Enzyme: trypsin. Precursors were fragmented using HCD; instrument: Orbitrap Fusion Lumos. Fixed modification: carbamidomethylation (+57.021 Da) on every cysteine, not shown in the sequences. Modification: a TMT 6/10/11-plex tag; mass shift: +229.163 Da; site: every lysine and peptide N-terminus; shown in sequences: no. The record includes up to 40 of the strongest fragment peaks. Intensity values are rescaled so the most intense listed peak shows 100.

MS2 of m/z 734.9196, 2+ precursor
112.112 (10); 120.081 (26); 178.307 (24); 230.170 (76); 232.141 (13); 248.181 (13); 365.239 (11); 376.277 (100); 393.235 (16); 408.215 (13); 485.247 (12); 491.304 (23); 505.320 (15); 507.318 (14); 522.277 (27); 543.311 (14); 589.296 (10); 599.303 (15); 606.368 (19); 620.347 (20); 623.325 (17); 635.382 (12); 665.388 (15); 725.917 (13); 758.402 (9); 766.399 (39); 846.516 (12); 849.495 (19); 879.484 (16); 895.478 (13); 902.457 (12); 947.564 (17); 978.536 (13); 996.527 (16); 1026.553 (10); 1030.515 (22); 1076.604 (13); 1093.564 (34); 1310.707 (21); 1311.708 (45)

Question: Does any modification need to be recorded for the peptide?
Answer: Negative.

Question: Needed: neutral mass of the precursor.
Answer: It comes to 1467.825 Da, via (m/z − 1.00728) × 2.

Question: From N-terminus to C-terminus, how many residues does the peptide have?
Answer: Residues: 8.

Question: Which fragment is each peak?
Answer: [(376.28, "y1"), (230.17, "intact tag"), (1093.56, "b7"), (522.28, "b2"), (491.30, "y2"), (620.35, "y3"), (849.50, "b5"), (623.33, "b3"), (947.56, "y6"), (393.24, "b1"), (725.92, "p-H2O²⁺"), (1076.60, "y7"), (978.54, "b6"), (846.52, "y5"), (365.24, "a1")]

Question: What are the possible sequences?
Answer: {"YETLIEDK": 0.99}

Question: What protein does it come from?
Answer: RNA-binding (RRM/RBD/RNP motifs) family protein (RBD1, Q84JK1), residues 134 to 141 (not unique: other genes encoding it, 5).

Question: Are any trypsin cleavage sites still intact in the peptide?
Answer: No, none.

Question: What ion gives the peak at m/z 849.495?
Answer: The signal at m/z 849.495 corresponds to b5, namely the first 5 residues (YETLI), charge 1+.

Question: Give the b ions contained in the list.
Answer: b1, b2, b3, b5, b6 and b7.